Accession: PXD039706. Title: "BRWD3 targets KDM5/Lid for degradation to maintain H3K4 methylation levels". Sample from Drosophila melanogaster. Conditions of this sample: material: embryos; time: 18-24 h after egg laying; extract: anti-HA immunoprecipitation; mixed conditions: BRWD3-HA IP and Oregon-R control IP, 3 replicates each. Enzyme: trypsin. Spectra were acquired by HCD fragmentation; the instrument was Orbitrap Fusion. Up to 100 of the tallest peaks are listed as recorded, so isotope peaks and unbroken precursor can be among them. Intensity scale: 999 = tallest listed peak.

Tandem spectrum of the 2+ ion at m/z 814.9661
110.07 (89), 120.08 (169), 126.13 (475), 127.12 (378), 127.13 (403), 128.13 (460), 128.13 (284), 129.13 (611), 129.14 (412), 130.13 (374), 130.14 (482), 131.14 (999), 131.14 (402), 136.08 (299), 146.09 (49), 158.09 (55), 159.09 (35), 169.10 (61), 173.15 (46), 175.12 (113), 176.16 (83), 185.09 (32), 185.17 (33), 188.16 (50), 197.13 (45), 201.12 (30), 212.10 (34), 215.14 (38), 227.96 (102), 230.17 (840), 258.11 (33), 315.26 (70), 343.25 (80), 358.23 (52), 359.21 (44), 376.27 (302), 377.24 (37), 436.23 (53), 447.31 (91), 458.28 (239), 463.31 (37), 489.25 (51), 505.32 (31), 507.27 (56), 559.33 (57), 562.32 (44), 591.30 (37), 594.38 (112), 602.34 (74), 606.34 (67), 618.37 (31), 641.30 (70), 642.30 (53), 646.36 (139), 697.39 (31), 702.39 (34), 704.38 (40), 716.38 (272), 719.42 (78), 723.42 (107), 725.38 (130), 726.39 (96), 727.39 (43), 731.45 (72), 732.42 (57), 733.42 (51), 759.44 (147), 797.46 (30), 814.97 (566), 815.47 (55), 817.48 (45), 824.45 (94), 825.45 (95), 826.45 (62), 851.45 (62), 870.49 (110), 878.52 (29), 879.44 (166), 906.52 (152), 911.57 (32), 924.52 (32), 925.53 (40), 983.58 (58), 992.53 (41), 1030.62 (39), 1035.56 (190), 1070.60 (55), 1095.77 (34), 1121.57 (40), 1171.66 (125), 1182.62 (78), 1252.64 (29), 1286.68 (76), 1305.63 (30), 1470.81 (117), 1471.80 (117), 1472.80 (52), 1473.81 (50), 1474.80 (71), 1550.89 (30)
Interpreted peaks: 376.27 is y1; 447.31 is y2; 594.38 is y3; 723.42 is y4; 870.49 is y5; 983.58 is y6; 1070.60 is y7; 1171.66 is y8; 1286.68 is y9; 343.25 is b1; 458.28 is b2; 559.33 is b3; 646.36 is b4; 759.44 is b5; 906.52 is b6; 1035.56 is b7; 1182.62 is b8; 315.26 is a1; 618.37 is a4; 731.45 is a5; 878.52 is a6; 814.97 is precursor++; 120.08 is immonium F; 230.17 is whole tag; 126.13 is tag reporter; 127.12 is tag reporter; 127.13 is tag reporter; 128.13 is tag reporter; 128.13 is tag reporter; 129.13 is tag reporter; 129.14 is tag reporter; 130.13 is tag reporter; 130.14 is tag reporter; 131.14 is tag reporter; 131.14 is tag reporter; 815.47 is precursor++ iso1
Interpretation: (tmt)-LDTSLFEFAK(tmt) (99%)
Mods: a TMT 6/10/11-plex tag on the N-terminus and a TMT 6/10/11-plex tag on K10
Calculated monoisotopic mass: 1627.9227 Da
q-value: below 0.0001
Source protein: peptidylprolyl isomerase (Dmel\CG3511, Q960Q8)
Residues: 261-270
Species: Drosophila melanogaster